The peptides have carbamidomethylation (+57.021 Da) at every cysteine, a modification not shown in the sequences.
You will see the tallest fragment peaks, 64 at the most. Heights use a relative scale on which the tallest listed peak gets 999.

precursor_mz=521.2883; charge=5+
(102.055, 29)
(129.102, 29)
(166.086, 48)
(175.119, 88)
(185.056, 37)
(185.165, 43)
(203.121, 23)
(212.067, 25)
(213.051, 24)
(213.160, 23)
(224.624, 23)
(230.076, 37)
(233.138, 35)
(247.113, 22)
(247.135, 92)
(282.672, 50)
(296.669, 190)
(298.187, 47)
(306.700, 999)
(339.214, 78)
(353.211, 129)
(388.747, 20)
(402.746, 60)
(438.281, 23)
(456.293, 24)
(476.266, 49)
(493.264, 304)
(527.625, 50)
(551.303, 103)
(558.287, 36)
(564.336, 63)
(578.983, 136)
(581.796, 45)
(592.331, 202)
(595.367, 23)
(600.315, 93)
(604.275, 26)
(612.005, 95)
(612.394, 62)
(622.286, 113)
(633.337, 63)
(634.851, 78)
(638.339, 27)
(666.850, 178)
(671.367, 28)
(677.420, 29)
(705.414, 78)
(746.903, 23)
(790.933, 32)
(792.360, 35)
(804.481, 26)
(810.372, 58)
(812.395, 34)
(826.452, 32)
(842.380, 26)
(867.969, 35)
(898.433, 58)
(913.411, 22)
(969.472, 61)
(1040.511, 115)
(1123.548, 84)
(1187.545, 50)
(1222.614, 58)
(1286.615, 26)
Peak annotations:
175.119 → y1
185.165 → VI-28 internal
213.160 → VI internal
247.113 → VM(+15.99) internal
247.135 → b4^2
296.669 → b5^2
298.187 → y5-17^2
306.700 → y5^2
353.211 → b6^2
402.746 → b7^2
438.281 → PALR internal
476.266 → b8^2
493.264 → b4
527.625 → y14^3
551.303 → y15^3
564.336 → a5
592.331 → b5
595.367 → y5-17
600.315 → y16^3
612.394 → y5
633.337 → y17^3
677.420 → a6
705.414 → b6
746.903 → y13-17^2
790.933 → y14^2
804.481 → b7
826.452 → y15^2
Peptide: QRAHVIVM(+15.99)AATNRPNSIDPALRR (90%)
Molecular formula: C109H188N40O32S | Calculated mass: 2601.4034 Da | Mass error: +0.7 ppm | Share of listed intensity explained: 61% | Backbone bonds with an ion: 8 of 22 | Protein match: Transitional endoplasmic reticulum ATPase (VCP, P55072) | Location: 337-359 | Species: Homo sapiens | Observed mass: 2601.405 Da | Order not fixed by the main ion series: Q1-H4, A10-D18, P19-R22

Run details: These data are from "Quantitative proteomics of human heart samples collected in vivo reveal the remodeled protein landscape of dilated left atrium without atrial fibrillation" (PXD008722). Sample organism: Homo sapiens. Sample details: material: right atrium biopsy; clinical group: mitral valve regurgitation; fraction: 7. The digesting enzyme was trypsin. Instrument and fragmentation method: Q Exactive, HCD.